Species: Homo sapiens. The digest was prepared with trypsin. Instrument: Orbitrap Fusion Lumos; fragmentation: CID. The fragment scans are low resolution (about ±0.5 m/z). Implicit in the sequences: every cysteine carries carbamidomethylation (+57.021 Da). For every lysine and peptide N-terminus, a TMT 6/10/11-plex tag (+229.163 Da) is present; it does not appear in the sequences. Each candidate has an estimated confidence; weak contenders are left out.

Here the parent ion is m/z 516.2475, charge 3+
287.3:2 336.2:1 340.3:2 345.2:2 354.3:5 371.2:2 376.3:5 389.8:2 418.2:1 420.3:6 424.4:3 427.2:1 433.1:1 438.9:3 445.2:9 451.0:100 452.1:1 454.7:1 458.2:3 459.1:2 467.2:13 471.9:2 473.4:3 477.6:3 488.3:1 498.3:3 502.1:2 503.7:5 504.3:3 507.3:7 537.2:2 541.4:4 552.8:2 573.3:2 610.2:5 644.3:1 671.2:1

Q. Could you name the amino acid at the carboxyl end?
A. It is lysine (K).

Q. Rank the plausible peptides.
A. DPVS[Phospho]PAS[Phospho]QK
Confidence in the match: 0.99

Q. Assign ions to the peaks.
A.
345.2 b1
354.3 b5-H3PO4(2+)
371.2 y5-H3PO4(2+)
376.3 y1
389.8 b6-H3PO4(2+)
420.3 y5(2+)
438.9 b6(2+)
473.4 b7-H3PO4(2+)
541.4 b3
552.8 y8-H3PO4(2+)

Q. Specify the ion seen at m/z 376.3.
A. You are looking at y1 at m/z 376.3, which corresponds to the last residue (K), charge 1+.